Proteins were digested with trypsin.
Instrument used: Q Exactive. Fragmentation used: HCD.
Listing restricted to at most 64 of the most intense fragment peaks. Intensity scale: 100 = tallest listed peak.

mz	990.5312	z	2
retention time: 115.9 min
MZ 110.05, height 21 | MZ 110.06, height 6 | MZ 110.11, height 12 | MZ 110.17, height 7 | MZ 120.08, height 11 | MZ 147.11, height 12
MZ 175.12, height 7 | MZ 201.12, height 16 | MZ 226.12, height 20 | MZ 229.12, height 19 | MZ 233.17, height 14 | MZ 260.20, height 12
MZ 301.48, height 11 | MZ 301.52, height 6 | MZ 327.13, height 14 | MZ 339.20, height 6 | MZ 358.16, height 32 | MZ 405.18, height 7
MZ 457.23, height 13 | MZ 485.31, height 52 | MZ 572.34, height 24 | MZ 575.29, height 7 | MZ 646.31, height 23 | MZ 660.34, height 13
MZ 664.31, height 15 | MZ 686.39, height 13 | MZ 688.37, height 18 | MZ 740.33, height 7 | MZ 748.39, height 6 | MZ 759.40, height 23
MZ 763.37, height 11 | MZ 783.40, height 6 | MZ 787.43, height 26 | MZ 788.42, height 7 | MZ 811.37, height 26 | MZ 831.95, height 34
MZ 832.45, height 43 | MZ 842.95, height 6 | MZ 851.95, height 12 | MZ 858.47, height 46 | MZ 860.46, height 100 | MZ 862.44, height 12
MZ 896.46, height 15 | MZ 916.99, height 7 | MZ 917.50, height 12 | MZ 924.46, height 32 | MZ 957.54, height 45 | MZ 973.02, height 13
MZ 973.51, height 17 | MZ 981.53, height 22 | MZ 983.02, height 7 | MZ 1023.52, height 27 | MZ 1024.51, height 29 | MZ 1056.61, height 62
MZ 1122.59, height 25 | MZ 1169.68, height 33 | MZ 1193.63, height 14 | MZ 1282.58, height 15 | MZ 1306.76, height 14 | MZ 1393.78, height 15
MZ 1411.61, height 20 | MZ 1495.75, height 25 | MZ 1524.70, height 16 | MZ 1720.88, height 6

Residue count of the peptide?
The peptide is 19 residues long.

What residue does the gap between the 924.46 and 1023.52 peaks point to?
The residue mass of valine (V) is 99.07, which matches the gap of 99.06.

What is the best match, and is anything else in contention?
FLGPGDSHIVVATNSPQLK
Probability: 0.99
Lower-ranked matches: none close

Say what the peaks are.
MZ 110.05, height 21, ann unassigned | MZ 110.06, height 6, ann unassigned | MZ 110.11, height 12, ann unassigned | MZ 110.17, height 7, ann unassigned | MZ 120.08, height 11, ann F immonium | MZ 147.11, height 12, ann y1+
MZ 175.12, height 7, ann unassigned | MZ 201.12, height 16, ann unassigned | MZ 226.12, height 20, ann internal-PQ | MZ 229.12, height 19, ann unassigned | MZ 233.17, height 14, ann a2+ | MZ 260.20, height 12, ann y2+
MZ 301.48, height 11, ann unassigned | MZ 301.52, height 6, ann unassigned | MZ 327.13, height 14, ann internal-GPGD | MZ 339.20, height 6, ann internal-PQL | MZ 358.16, height 32, ann unassigned | MZ 405.18, height 7, ann unassigned
MZ 457.23, height 13, ann unassigned | MZ 485.31, height 52, ann y4+ | MZ 572.34, height 24, ann y5+ | MZ 575.29, height 7, ann unassigned | MZ 646.31, height 23, ann unassigned | MZ 660.34, height 13, ann unassigned
MZ 664.31, height 15, ann unassigned | MZ 686.39, height 13, ann y6+ | MZ 688.37, height 18, ann unassigned | MZ 740.33, height 7, ann unassigned | MZ 748.39, height 6, ann b15++ | MZ 759.40, height 23, ann unassigned
MZ 763.37, height 11, ann unassigned | MZ 783.40, height 6, ann unassigned | MZ 787.43, height 26, ann y7+ | MZ 788.42, height 7, ann unassigned | MZ 811.37, height 26, ann b8+ | MZ 831.95, height 34, ann y16++
MZ 832.45, height 43, ann y16++ iso1 | MZ 842.95, height 6, ann unassigned | MZ 851.95, height 12, ann b17-H2O++ | MZ 858.47, height 46, ann y8+ | MZ 860.46, height 100, ann y17++ | MZ 862.44, height 12, ann unassigned
MZ 896.46, height 15, ann a9+ | MZ 916.99, height 7, ann y18++ | MZ 917.50, height 12, ann unassigned | MZ 924.46, height 32, ann b9+ | MZ 957.54, height 45, ann y9+ | MZ 973.02, height 13, ann unassigned
MZ 973.51, height 17, ann unassigned | MZ 981.53, height 22, ann precursor-H2O++ | MZ 983.02, height 7, ann unassigned | MZ 1023.52, height 27, ann b10+ | MZ 1024.51, height 29, ann unassigned | MZ 1056.61, height 62, ann y10+
MZ 1122.59, height 25, ann b11+ | MZ 1169.68, height 33, ann y11+ | MZ 1193.63, height 14, ann b12+ | MZ 1282.58, height 15, ann unassigned | MZ 1306.76, height 14, ann y12+ | MZ 1393.78, height 15, ann y13+
MZ 1411.61, height 20, ann unassigned | MZ 1495.75, height 25, ann b15+ | MZ 1524.70, height 16, ann unassigned | MZ 1720.88, height 6, ann b17+

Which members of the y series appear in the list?
y1, y2, y4, y5, y6, y7, y8, y9, y10, y11, y12, y13, y16, y17 and y18.